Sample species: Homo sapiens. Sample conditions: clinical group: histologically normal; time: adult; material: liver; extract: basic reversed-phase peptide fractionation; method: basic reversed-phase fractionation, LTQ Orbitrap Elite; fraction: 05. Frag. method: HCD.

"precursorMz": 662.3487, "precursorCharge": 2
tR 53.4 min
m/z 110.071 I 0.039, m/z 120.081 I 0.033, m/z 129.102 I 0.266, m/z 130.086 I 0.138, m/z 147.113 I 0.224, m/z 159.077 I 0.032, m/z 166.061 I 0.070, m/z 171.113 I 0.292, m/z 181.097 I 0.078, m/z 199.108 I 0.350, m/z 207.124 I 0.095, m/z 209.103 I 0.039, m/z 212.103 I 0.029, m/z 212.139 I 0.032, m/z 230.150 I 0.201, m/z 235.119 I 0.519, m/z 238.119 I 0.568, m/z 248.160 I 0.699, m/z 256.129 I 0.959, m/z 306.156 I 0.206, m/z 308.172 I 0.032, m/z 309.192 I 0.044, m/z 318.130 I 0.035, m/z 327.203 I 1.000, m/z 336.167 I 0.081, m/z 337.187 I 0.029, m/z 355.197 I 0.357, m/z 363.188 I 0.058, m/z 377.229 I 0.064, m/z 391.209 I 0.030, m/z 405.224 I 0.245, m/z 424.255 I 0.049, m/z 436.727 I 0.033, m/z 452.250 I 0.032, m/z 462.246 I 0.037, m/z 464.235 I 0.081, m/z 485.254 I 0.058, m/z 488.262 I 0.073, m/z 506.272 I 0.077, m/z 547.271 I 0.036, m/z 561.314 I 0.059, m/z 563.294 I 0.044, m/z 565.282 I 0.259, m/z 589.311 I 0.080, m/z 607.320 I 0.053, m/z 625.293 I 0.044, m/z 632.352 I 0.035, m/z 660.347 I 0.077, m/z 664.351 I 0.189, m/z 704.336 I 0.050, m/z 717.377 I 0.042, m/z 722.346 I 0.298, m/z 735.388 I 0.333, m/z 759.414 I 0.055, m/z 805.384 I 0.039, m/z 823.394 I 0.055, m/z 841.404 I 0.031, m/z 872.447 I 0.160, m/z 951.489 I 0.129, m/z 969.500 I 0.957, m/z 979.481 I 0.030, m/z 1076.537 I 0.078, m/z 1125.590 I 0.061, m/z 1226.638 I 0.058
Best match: PTGVPHAVTTDTK [99%]
Modifications: none
Elemental formula: C57H94N16O20
Calculated monoisotopic mass: 1322.6830 Da
Mass error: -0.1 ppm
Explained intensity: 90%
Source protein: Cytochrome P450 2C8 (CYP2C8, P10632)
Location: 363-375
Taxon: Homo sapiens
Measured neutral mass: 1322.683 Da
Explained peaks:
immonium H	110.07
y1-18	129.10
y1-17	130.09
y1	147.11
int. TG	159.08
a2	171.11
b2-18	181.10
b2	199.11
int. PH-28	207.12
int. HA	209.10
y2-18	230.15
int. PH	235.12
b3-18	238.12
y2	248.16
b3	256.13
int. PHA	306.16
int. HAV	308.17
int. TTD	318.13
a4	327.20
b4-18	337.19
b4	355.20
y3	363.19
int. GVPH	391.21
int. VPHA	405.22
a5	424.26
y8(2+)	436.73
b5	452.25
y4	464.24
y9(2+)	485.25
int. PHAVT	506.27
y5-18	547.27
a6	561.31
y11(2+)	563.29
y5	565.28
b6	589.31
int. PHAVTT	607.32
a7	632.35
b7	660.35
y6	664.35
y7-18	717.38
y7	735.39
b8	759.41
y8	872.45
y9-18	951.49
y9	969.50
b11	1076.54
y11	1125.59
y12	1226.64